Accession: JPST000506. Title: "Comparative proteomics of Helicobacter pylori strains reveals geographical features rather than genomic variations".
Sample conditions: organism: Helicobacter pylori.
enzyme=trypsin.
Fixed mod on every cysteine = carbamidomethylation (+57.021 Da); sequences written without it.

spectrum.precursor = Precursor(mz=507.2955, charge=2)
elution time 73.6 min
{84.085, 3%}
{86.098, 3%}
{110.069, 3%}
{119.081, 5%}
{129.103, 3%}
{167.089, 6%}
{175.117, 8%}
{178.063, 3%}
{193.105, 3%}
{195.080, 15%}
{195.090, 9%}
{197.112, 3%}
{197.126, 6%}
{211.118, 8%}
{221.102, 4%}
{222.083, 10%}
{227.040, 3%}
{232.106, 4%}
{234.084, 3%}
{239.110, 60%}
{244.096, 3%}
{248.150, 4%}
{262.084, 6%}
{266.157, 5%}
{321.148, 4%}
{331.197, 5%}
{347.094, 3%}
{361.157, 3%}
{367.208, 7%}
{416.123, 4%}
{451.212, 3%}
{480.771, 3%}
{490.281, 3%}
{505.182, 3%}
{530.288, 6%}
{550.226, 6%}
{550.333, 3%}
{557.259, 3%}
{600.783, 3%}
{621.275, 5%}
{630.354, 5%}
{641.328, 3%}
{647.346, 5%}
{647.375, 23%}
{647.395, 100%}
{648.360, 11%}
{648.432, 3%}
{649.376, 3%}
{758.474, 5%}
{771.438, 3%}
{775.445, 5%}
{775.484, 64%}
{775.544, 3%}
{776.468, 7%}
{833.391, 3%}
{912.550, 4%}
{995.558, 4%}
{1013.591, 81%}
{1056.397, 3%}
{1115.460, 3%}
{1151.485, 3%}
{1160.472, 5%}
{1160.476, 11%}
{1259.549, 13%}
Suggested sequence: THKPVIYR
Confidence: 0.98
Modified residues: none; Precursor error: -5.3 ppm; Intensity explained: 57%; Bond coverage: 5 of 7; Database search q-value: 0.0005; From protein: Isoleucine--tRNA ligase (ileS, P56456)
Ions assigned: 86.098 = imm L/I, 110.069 = imm H, 175.117 = y1, 211.118 = a2, 221.102 = b2-H2O, 239.110 = b2, 367.208 = b3, 550.333 = y4, 630.354 = y5-NH3, 647.395 = y5, 775.484 = y6, 912.550 = y7, 1013.591 = prec